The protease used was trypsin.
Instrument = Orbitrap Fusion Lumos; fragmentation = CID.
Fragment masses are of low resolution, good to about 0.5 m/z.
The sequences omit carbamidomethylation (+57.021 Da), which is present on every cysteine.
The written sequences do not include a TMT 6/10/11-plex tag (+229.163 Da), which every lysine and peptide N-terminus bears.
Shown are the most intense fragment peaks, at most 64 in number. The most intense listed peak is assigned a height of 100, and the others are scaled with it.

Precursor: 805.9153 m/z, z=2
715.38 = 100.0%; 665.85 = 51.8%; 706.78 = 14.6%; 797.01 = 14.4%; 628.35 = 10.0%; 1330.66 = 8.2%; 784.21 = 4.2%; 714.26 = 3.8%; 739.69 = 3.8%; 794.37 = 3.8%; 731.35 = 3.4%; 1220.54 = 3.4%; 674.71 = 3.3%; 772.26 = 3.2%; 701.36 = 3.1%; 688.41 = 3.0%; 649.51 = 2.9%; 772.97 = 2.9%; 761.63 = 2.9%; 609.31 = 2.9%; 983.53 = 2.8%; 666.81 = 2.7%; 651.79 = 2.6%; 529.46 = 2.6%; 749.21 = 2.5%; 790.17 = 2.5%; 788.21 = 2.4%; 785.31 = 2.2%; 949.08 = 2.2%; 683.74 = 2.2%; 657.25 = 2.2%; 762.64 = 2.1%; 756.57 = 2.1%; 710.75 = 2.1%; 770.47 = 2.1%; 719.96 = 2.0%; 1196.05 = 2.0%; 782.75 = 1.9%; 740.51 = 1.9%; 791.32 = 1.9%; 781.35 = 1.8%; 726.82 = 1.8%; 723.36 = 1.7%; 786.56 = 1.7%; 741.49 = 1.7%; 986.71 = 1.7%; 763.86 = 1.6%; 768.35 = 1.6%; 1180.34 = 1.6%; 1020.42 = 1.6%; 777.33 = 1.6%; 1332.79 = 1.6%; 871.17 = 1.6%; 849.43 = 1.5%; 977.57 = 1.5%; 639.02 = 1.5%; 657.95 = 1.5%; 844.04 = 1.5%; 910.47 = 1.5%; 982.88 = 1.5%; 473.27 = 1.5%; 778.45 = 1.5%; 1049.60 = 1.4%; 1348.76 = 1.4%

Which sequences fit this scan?
WIVSGSEDNLVY
Probability: 95%

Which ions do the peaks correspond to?
* 529.46 = b2+
* 628.35 = b3+
* 715.38 = b4+
* 772.26 = b5+
* 797.01 = prec-H2O++
* 983.53 = y9+
* 1330.66 = b10+

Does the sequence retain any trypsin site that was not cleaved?
No.

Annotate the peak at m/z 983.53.
The ion observed at m/z 983.53 is y9+. It represents the last 9 residues (SGSEDNLVY), charge 1+.